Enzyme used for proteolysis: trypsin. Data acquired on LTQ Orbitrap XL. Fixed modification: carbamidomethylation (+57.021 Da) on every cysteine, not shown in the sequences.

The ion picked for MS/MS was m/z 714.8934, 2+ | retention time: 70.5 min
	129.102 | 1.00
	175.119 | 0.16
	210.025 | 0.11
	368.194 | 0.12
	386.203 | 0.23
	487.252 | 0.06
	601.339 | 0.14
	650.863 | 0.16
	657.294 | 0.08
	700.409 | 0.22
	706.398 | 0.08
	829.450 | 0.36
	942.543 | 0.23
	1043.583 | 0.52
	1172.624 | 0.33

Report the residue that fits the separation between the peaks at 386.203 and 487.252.
Peak-to-peak difference 101.049; matches threonine (T), residue mass 101.048.

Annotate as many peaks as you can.
175.119  y1
368.194  b4-H2O
386.203  b4
487.252  b5
601.339  y5
650.863  y11++
700.409  y6
829.450  y7
942.543  y8
1043.583  y9
1172.624  y10

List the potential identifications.
GAKETLEVQAQVR
Confidence: 0.99

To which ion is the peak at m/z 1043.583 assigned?
The ion y9 gives the peak at m/z 1043.583; it corresponds to the last 9 residues (TLEVQAQVR), charge 1+.

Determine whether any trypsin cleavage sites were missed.
1 missed, following K3.

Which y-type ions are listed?
y1, y5, y6, y7, y8, y9, y10 and y11.

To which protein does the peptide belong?
Transporter (PP_2380, Q88KB0), residues 131 to 143.